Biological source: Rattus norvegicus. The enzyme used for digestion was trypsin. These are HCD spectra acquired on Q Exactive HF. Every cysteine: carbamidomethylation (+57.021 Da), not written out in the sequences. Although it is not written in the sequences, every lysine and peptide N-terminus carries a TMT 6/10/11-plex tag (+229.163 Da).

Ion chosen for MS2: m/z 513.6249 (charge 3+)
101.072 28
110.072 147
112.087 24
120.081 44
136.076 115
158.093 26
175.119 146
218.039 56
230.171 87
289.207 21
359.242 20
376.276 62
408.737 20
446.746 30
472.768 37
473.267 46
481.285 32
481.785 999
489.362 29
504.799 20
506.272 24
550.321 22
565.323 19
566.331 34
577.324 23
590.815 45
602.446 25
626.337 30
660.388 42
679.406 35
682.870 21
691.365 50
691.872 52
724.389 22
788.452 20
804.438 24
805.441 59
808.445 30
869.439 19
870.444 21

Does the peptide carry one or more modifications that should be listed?
Modifications to report: none.

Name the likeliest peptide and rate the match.
  ADDKYEALR 0.98

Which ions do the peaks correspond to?
112.087 (R-NH3 immonium), 136.076 (Y immonium), 158.093 (y1-NH3), 175.119 (y1), 230.171 (whole tag), 359.242 (y3), 504.799 (y6^2), 590.815 (b6^2), 626.337 (b7^2), 682.870 (b8^2)

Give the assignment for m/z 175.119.
Identity of m/z 175.119: y1 - the last residue (R), charge 1+.

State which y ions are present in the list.
y1, y3 and y6.

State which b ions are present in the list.
b6, b7 and b8.